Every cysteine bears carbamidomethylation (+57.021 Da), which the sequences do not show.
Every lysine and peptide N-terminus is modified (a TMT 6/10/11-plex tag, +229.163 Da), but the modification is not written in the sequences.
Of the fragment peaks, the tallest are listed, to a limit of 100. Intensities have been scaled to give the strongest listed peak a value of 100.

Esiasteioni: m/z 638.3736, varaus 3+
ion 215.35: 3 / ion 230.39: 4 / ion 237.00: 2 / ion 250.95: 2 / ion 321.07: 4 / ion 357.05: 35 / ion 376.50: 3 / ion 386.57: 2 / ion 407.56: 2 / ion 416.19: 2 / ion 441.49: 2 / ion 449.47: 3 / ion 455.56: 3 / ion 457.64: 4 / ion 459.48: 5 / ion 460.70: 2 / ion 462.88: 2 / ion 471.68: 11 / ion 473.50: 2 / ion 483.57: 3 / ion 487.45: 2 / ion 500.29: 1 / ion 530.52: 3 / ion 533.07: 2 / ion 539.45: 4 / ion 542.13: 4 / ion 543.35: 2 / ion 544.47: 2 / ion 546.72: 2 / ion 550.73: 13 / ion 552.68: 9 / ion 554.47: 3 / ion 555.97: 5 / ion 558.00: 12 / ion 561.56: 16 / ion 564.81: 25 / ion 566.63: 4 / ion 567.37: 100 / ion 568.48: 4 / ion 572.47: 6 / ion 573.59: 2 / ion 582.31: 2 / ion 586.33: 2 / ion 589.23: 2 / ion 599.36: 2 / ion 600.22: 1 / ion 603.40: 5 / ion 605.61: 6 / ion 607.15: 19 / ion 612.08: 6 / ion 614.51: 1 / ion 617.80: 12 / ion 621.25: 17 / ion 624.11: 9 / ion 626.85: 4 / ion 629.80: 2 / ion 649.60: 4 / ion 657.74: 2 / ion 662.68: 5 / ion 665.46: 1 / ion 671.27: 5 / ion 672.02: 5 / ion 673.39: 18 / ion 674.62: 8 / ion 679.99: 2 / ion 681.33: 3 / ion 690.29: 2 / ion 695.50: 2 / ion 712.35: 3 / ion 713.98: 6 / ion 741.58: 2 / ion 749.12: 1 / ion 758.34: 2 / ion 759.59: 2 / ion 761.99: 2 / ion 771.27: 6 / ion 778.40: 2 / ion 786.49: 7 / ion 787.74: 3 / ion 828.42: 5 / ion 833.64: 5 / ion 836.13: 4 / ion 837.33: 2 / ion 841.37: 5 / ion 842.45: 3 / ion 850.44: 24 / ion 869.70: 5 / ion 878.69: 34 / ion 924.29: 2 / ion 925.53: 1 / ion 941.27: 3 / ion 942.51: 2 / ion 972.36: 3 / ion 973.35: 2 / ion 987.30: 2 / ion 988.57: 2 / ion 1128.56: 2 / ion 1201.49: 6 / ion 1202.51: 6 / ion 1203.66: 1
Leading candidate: RNPDTQWITKPV (near certain)
PTMs: only the fixed ones; Elemental formula: C81[13C]8H143N21[15N]2O23; Bonds covered: 7 of 11; Source protein: Large ribosomal subunit protein eL15 (RPL15, P61313); Specificity: one end was not made by the enzyme; Order not shown by the fragments: R1-D4, P11-V12
Peak identities: {"572.47": "y3 +KPV", "673.39": "y4 +T", "786.49": "y5 +I", "550.73": "y7 2+ +QW", "712.35": "b4", "357.05": "b4 2+", "471.68": "b6 2+ +TQ", "621.25": "b8 2+ +WI", "671.27": "b9 2+ +T", "850.44": "b10 2+ +K", "567.37": "b10 3+", "573.59": "y3 iso1"}

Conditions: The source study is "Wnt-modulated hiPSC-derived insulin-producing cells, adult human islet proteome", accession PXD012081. Origin (species): Homo sapiens. Recorded for this sample: run type: fraction series; material: hiPSC-derived pancreatic endocrine cells and adult pancreatic islets (mixed in TMT pool); extract: basic pH reversed-phase peptide fraction. The protease used was trypsin. Mass spectrometer Orbitrap Fusion, fragmentation CID. MS2 resolution: low (0.5 m/z tolerance).